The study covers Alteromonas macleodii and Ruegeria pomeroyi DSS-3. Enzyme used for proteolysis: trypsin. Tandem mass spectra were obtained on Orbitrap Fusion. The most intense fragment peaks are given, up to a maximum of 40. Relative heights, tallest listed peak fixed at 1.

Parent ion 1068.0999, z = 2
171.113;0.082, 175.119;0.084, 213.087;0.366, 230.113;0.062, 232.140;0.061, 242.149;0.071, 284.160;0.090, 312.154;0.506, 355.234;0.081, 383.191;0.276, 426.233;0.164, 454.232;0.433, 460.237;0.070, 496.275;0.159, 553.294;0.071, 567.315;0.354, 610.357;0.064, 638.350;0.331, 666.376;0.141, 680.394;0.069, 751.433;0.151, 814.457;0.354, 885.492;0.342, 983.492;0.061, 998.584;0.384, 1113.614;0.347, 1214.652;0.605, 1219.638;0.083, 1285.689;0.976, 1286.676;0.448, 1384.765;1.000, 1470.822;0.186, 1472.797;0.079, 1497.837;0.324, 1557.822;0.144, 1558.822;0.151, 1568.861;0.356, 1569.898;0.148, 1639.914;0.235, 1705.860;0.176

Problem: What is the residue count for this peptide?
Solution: It has 22 residues.

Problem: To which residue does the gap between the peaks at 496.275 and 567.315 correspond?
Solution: A gap of 71.040 fits alanine (A), residue mass 71.037.

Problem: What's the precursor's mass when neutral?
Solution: Result 2134.185 Da; calc: (m/z − 1.00728) × 2.

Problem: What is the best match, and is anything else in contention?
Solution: {"LAPDVAAIVATDIAPAMLAVGR": "99%"}

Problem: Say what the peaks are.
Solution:
175.119: y1
232.140: y2
814.457: y8
885.492: y9
998.584: y10
1113.614: y11
1214.652: y12
1285.689: y13
1384.765: y14
1497.837: y15
1568.861: y16
1639.914: y17
496.275: b5
567.315: b6
638.350: b7
751.433: b8
610.357: a7
171.113: int. VA
213.087: int. PD
242.149: int. VAA
312.154: int. PDV
355.234: int. VAAI
383.191: int. APDV
454.232: int. PDVAA

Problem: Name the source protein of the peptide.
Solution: Methyltransferase, UbiE/COQ5 family (SPO3491, Q5LMS1, Ruegeria pomeroyi), residues 57 to 78.

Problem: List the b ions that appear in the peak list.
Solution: b5, b6, b7 and b8.